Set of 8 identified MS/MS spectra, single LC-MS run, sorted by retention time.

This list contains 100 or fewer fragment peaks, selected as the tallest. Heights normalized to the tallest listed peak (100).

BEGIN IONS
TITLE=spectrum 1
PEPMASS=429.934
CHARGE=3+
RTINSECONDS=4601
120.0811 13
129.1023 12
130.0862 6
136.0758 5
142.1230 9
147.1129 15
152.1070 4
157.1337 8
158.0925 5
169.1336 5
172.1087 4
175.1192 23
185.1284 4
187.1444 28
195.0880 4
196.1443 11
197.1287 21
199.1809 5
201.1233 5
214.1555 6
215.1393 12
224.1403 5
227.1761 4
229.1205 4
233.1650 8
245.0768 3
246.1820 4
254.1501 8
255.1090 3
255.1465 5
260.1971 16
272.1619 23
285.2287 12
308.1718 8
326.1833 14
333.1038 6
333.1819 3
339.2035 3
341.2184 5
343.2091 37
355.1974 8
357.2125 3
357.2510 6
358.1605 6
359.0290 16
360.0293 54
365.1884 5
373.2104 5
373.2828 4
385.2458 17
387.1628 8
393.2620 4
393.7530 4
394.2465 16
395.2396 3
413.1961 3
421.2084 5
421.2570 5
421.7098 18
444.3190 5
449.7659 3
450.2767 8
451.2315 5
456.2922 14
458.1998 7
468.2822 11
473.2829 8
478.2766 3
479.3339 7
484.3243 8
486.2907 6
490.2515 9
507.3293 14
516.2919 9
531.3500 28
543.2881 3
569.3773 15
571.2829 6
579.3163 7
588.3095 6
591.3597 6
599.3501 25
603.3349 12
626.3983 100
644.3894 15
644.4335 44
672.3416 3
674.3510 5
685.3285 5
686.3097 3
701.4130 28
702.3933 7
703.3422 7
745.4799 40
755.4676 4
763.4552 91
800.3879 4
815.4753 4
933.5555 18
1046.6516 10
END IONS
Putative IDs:
1) QLLGIHGLIPAR	near certain, 99%
Modifications: none
Elemental formula: C59H102N18O14
Monoisotopic mass: 1286.7823 Da
Peak assignments: 175.12: y1; 343.21: y3; 172.11: y3²⁺; 456.29: y4; 569.38: y5; 626.40: y6; 763.46: y7; 933.56: y9; 1046.65: y10; 158.09: y1-NH3; 326.18: y3-NH3; 224.14: b2-H2O; 394.25: b4-H2O; 507.33: b5-H2O; 644.39: b6-H2O; 701.41: b7-H2O; 702.39: b7-NH3; 815.48: b8-NH3; 214.16: a2; 308.17: int. GIH; 421.26: int. LGIH
Probably co-isolated: LTISALIK [z=2] - 147.11: y1; 215.14: b2; 260.20: y2; 373.28: y3; 444.32: y4; 486.29: b5; 531.35: y5; 644.43: y6; 745.48: y7

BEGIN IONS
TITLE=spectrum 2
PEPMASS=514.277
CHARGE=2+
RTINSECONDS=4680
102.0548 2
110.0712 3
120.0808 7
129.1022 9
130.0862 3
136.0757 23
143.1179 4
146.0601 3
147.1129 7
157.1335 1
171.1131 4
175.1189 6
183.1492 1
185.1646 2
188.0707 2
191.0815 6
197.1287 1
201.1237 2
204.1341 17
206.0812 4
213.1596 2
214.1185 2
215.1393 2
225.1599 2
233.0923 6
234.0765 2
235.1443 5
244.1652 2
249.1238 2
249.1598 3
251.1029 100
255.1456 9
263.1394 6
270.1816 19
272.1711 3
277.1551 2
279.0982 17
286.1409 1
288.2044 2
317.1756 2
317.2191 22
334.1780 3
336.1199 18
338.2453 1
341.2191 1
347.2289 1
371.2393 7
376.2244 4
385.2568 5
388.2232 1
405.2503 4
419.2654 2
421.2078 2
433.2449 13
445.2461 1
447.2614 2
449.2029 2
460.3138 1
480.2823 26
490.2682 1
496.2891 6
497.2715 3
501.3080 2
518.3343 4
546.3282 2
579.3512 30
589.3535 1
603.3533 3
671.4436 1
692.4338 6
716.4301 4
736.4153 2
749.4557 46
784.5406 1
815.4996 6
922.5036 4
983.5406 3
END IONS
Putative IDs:
1) DYGIVYLGK	near certain, 99%
Modifications: none
Elemental formula: C49H74N10O14
Monoisotopic mass: 1026.5386 Da
Source protein: Staphylococcal nuclease domain-containing protein 1 (g.22034, A0A1B6EL67)
Peak assignments: 147.11: y1; 204.13: y2; 317.22: y3; 480.28: y4; 579.35: y5; 692.43: y6; 749.46: y7; 279.10: b2; 336.12: b3; 449.20: b4; 129.10: y1-H2O; 130.09: y1-NH3; 251.10: a2; 421.21: a4; 143.12: int. GI-CO; 171.11: int. GI; 185.16: int. IV-CO; 213.16: int. IV; 235.14: int. VY-CO; 249.16: int. YL-CO; 263.14: int. VY; 270.18: int. GIV; 277.16: int. YL; 334.18: int. YGI; 376.22: int. IVY; 433.24: int. YGIV; 136.08: immonium Y

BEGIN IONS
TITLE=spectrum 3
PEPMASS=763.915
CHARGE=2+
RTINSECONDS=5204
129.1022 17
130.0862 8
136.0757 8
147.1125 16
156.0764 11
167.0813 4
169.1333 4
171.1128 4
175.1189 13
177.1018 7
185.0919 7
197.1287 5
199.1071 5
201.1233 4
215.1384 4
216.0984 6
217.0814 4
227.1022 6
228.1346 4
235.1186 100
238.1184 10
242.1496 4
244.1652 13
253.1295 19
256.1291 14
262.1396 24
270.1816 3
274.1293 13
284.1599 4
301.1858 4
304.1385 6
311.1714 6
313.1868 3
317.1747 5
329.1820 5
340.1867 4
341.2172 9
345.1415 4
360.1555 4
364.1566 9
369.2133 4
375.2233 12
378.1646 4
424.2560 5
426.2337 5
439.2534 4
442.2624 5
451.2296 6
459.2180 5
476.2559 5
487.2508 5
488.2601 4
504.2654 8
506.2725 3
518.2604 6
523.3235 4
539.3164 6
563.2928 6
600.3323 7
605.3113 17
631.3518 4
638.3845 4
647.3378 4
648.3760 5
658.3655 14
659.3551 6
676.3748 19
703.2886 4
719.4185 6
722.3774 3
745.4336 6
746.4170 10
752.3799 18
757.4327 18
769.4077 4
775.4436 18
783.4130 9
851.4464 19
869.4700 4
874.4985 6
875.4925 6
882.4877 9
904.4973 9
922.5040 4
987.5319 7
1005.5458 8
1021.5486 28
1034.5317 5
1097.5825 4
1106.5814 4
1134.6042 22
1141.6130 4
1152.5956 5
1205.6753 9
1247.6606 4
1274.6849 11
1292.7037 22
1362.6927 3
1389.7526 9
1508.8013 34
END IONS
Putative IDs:
1) HPSAIGIVFTEIDK	near certain, 99%
Modifications: none
Elemental formula: C70H111N17O21
Monoisotopic mass: 1525.8140 Da
Source protein: ABC transporter domain-containing protein (g.20062, A0A1B6F927)
Peak assignments: 147.11: y1; 262.14: y2; 375.22: y3; 504.27: y4; 605.31: y5; 752.38: y6; 851.45: y7; 426.23: y7²⁺; 1021.55: y9; 1205.68: y11; 1292.70: y12; 1389.75: y13; 235.12: b2; 506.27: b5; 563.29: b6; 676.37: b7; 775.44: b8; 922.50: b9; 1152.60: b11; 129.10: y1-H2O; 130.09: y1-NH3; 1274.68: y12-H2O; 304.14: b3-H2O; 488.26: b5-H2O; 658.37: b7-H2O; 757.43: b8-H2O; 904.50: b9-H2O; 1005.55: b10-H2O; 1134.60: b11-H2O; 1247.66: b12-H2O; 1362.69: b13-H2O; 648.38: a7; 167.08: int. PS-H2O; 171.11: int. IG; 185.09: int. PS; 238.12: int. PSA-H2O; 242.15: int. AIG; 256.13: int. PSA; 270.18: int. GIV; 329.18: int. SAIG; 360.16: int. FTE-H2O; 369.21: int. PSAI; 378.16: int. FTE; 539.32: int. PSAIGI

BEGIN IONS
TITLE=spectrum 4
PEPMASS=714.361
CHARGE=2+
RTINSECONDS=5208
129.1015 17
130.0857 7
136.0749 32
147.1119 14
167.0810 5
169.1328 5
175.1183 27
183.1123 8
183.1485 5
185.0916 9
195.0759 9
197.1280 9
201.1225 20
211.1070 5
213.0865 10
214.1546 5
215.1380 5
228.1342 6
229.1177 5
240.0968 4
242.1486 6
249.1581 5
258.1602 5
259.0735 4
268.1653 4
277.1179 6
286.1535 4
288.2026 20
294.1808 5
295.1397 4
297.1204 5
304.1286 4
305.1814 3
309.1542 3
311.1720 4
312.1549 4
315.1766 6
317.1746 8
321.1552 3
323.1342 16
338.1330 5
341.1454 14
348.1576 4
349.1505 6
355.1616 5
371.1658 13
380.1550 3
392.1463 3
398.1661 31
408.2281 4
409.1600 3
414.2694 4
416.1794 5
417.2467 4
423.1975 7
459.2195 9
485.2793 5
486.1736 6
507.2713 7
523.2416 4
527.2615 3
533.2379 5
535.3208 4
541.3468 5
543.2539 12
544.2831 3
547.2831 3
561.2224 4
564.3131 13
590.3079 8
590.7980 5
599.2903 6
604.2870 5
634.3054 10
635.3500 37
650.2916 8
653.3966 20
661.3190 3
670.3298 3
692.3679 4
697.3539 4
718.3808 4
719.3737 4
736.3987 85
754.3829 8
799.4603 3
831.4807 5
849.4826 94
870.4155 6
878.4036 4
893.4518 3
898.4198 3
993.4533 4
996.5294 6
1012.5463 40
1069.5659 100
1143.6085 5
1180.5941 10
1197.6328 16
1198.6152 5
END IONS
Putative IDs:
1) ETQGYLTAFELR	near certain, 99%
Modifications: none
Elemental formula: C64H98N16O21
Monoisotopic mass: 1426.7092 Da
Peak assignments: 175.12: y1; 288.20: y2; 417.25: y3; 564.31: y4; 635.35: y5; 736.40: y6; 849.48: y7; 1012.55: y8; 1069.57: y9; 1197.63: y10; 416.18: b4; 547.28: y4-NH3; 718.38: y6-H2O; 719.37: y6-NH3; 1180.59: y10-NH3; 590.31: y10-H2O²⁺; 590.80: y10-NH3²⁺; 213.09: b2-H2O; 341.15: b3-H2O; 398.17: b4-H2O; 197.13: int. LT-H2O; 215.14: int. LT; 277.12: int. FE; 348.16: int. AFE; 349.15: int. QGY; 136.07: immonium Y

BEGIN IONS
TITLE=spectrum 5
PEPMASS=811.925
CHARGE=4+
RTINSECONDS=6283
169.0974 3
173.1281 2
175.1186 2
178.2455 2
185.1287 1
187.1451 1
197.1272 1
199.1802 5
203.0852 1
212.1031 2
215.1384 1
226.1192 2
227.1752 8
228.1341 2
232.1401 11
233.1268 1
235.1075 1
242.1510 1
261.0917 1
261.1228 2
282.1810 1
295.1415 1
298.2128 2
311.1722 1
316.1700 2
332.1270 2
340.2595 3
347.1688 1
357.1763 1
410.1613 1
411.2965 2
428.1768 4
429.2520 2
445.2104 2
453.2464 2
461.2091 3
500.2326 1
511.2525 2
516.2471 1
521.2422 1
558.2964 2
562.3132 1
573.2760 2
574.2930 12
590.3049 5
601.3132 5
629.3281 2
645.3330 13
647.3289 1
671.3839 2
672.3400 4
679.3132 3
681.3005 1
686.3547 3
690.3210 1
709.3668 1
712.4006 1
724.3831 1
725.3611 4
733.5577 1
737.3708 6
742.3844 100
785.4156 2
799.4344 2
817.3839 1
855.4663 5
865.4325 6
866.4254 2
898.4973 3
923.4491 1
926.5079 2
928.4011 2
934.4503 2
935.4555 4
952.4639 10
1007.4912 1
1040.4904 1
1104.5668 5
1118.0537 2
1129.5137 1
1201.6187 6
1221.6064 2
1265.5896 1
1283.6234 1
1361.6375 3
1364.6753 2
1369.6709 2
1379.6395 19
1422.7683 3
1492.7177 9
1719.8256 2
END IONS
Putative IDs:
1) ILIAMEAGVIPQNLHFQSPNTDIPALNDGR	near certain, 99%
Modifications: none
Elemental formula: C143H230N40O44S
Monoisotopic mass: 3243.6710 Da
Source protein: Fatty acid synthase (g.38084, A0A1B6FRX1)
Peak assignments: 175.12: y1; 232.14: y2; 347.17: y3; 461.21: y4; 574.29: y5; 645.33: y6; 742.38: y7; 855.47: y8; 1369.67: y13; 227.18: b2; 340.26: b3; 411.30: b4; 671.38: b6; 799.43: b8; 898.50: b9; 725.36: y7-NH3; 199.18: a2; 169.10: int. PA; 185.13: int. IA; 203.09: int. AM; 212.10: int. PN; 226.12: int. PQ; 228.13: int. NL; 261.09: int. ME; 282.18: int. IPA; 298.21: int. LIA; 316.17: int. IAM; 332.13: int. AME; 357.18: int. EAGV; 428.18: int. PNTD; 429.25: int. LIAM; 445.21: int. IAME; 453.25: int. IPQN; 511.25: int. PALND; 590.30: int. PQNLH; 737.37: int. PQNLHF

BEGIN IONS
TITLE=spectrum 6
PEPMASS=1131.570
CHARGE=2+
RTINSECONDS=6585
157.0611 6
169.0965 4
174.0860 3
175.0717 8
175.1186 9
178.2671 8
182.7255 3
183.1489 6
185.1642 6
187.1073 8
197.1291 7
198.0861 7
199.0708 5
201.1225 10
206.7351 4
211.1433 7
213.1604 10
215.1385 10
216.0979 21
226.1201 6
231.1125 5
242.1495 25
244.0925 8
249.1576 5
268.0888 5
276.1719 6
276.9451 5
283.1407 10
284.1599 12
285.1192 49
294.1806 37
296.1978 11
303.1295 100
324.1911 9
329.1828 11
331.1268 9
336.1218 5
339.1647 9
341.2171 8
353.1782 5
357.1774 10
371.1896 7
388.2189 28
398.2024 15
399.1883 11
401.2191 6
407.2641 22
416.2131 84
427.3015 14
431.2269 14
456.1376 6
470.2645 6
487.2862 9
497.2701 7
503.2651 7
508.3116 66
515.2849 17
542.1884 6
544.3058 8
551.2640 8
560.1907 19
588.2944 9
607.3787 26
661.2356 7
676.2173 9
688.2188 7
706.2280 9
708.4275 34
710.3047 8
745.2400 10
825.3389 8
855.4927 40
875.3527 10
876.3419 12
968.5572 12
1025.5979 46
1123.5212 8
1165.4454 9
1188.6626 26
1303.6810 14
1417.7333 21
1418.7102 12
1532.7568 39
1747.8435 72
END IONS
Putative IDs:
1) SSQLVSQDNDYGLFTVTLFK	near certain, 99%
Modifications: none
Elemental formula: C102H156N24O34
Monoisotopic mass: 2261.1216 Da
Source protein: V-type proton ATPase subunit C (g.38408, A0A1B6EYU4)
Peak assignments: 294.18: y2; 407.26: y3; 508.31: y4; 607.38: y5; 708.43: y6; 855.49: y7; 1025.60: y9; 1188.66: y10; 1303.68: y11; 1417.73: y12; 1532.76: y13; 1747.84: y15; 175.07: b2; 303.13: b3; 416.21: b4; 515.28: b5; 276.17: y2-H2O; 157.06: b2-H2O; 285.12: b3-H2O; 398.20: b4-H2O; 399.19: b4-NH3; 497.27: b5-H2O; 388.22: a4; 487.29: a5; 169.10: int. VS-H2O; 185.16: int. LV-CO; 187.11: int. VS; 197.13: int. TL-H2O; 198.09: int. SQ-H2O; 201.12: int. TV; 213.16: int. LV; 215.14: int. TL; 216.10: int. SQ; 242.15: int. QL; 244.09: int. QD; 329.18: int. SQL; 331.13: int. SQD; 341.22: int. QLV

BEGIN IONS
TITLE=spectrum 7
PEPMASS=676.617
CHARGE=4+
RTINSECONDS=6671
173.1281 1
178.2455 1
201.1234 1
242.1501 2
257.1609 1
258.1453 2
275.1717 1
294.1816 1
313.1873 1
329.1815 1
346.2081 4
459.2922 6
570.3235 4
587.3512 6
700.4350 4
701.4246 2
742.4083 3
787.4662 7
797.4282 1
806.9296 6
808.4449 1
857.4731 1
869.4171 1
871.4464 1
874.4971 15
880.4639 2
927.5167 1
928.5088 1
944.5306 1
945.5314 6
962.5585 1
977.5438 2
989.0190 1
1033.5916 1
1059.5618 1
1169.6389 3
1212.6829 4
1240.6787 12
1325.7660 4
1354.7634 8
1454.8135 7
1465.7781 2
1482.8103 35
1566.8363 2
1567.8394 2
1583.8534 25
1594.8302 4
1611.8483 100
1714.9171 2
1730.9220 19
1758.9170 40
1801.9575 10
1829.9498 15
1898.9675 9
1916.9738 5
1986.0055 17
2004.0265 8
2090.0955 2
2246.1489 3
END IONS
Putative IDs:
1) RLEFELRPQALEEFASSLQLAQK	near certain, 99%
Modifications: none
Elemental formula: C121H195N33O37
Monoisotopic mass: 2702.4392 Da
Peak assignments: 275.17: y2; 346.21: y3; 459.29: y4; 587.35: y5; 294.18: y5²⁺; 700.44: y6; 787.47: y7; 874.50: y8; 945.53: y9; 880.46: y16²⁺; 944.53: b7; 1169.64: b9; 1240.68: b10; 1482.81: b12; 1611.85: b13; 1758.92: b14; 1829.95: b15; 1916.97: b16; 2004.03: b17; 257.16: y2-H2O; 258.15: y2-NH3; 329.18: y3-NH3; 570.32: y5-NH3; 857.47: y8-NH3; 928.51: y9-NH3; 1465.78: b12-NH3; 1594.83: b13-NH3; 797.43: b13-H2O²⁺; 871.45: b14-NH3²⁺; 1898.97: b16-H2O; 1986.01: b17-H2O; 1212.68: a10; 1454.81: a12; 1583.85: a13; 1730.92: a14; 1801.96: a15; 173.13: int. SL-CO; 201.12: int. SL; 242.15: int. LQ; 313.19: int. QAL

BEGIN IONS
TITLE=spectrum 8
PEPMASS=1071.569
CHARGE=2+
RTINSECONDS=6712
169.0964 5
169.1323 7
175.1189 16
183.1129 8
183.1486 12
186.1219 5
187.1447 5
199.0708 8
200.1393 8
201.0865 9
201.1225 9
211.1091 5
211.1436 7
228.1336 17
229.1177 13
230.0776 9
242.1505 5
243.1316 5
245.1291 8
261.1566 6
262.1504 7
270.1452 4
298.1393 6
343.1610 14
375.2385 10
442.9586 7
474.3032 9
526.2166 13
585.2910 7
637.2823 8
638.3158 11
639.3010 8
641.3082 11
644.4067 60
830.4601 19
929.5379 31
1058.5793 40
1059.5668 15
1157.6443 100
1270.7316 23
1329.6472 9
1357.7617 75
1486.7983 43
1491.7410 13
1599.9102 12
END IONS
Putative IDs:
1) EALDNLESIVEVADAVVLSR	near certain, 99%
Modifications: none
Elemental formula: C92H156N24O34
Monoisotopic mass: 2141.1216 Da
Peak assignments: 175.12: y1; 262.15: y2; 375.24: y3; 474.30: y4; 644.41: y6; 830.46: y8; 929.54: y9; 1058.58: y10; 1157.64: y11; 1270.73: y12; 1357.76: y13; 1486.80: y14; 1599.91: y15; 201.09: b2; 526.22: b5-NH3; 638.32: b6-H2O; 639.30: b6-NH3; 183.11: int. SI-H2O; 200.14: int. NL-CO; 201.12: int. SI; 228.13: int. NL; 229.12: int. LD; 230.08: int. DN; 243.13: int. LE; 343.16: int. LDN

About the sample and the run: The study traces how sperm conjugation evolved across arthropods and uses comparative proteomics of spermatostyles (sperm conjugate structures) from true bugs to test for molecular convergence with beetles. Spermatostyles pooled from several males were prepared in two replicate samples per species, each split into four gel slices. Recorded for this sample: organism: Cuerna striata; material: spermatostyles (pooled from several males); extract: SDS-PAGE gel slice, in-gel tryptic digest; fraction: gel slice 2. Digestion enzyme: trypsin. The mass spectrometer used for acquisition was Orbitrap Fusion Lumos.